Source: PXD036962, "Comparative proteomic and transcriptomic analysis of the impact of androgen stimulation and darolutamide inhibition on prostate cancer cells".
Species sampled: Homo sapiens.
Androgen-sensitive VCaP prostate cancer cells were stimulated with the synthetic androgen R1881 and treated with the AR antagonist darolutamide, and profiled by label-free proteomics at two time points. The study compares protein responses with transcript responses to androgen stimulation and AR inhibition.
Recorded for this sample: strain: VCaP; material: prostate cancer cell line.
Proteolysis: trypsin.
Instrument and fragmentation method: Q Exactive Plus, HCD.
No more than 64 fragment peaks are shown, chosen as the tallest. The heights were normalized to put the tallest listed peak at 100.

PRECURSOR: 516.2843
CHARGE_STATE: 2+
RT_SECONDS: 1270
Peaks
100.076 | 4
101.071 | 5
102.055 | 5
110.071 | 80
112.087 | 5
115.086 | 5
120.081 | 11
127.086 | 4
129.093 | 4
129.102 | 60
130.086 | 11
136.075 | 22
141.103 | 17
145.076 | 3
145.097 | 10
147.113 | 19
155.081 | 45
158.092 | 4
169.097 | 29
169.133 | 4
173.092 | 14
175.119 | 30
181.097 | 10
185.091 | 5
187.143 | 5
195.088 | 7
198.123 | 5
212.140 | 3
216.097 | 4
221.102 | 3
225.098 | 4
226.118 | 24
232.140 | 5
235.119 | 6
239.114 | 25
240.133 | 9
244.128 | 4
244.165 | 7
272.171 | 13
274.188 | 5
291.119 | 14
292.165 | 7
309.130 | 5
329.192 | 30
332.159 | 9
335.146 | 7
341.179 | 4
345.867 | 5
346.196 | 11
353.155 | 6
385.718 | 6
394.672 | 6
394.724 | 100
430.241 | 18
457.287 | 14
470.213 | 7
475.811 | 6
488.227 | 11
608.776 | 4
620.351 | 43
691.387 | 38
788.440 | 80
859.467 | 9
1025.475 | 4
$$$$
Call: ATAPAYKPGR
Confidence: 99%
Modified residues: none
Formula: C46H74N14O13
From protein: Biorientation of chromosomes in cell division protein 1-like 1 (BOD1L1, Q8NFC6)
Position in protein: 1176-1185
Observed mass: 1030.554 Da
Order not fixed by the main ion series: A1-T2
Interpreted peaks:
112.087 immonium R-NH3
136.075 immonium Y
141.103 int AP-CO
145.097 a2
155.081 b2-H2O
158.092 y1-NH3
169.097 int AP
173.092 b2
175.119 y1
226.118 b3-H2O
232.140 y2
240.133 int APA
244.128 b3
292.165 int YK
329.192 y3
332.159 int PAY
341.179 b4
346.196 y6++
394.724 y7++
430.241 y8++
457.287 y4
620.351 y5
691.387 y6
788.440 y7
859.467 y8